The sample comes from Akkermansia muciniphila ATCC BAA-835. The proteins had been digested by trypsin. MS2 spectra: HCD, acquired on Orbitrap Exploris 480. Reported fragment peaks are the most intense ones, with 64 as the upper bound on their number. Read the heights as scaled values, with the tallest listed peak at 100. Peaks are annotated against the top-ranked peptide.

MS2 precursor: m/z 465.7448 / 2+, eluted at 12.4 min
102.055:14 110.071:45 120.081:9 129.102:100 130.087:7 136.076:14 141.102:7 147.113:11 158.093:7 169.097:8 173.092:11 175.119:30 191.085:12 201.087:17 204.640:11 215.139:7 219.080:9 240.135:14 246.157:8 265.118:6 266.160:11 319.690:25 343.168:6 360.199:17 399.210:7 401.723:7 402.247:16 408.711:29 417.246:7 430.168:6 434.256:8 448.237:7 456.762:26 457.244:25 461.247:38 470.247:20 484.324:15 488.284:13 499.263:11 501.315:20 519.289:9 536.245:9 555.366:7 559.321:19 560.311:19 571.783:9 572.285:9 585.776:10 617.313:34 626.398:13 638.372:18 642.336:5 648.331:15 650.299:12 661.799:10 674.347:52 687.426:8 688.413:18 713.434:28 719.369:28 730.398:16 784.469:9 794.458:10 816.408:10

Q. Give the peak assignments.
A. y1 +R = 175.119, y3 +SH = 399.210, y4 +A = 470.247, y5 +F = 617.313, y6 +I = 730.398, b2 +AE = 201.087, y1-NH3 = 158.093, a2 = 173.092, immonium E = 102.055, immonium H = 110.071, immonium F = 120.081

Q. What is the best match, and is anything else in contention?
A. AEIFASHR, probability 99%
Another precursor seems to contribute: M(+15.99)ASAAPVIR/2 at m/z 466.26, with b2 = 219.080, y4 = 484.324, y6 = 626.398, y7 = 713.434, y8 = 784.469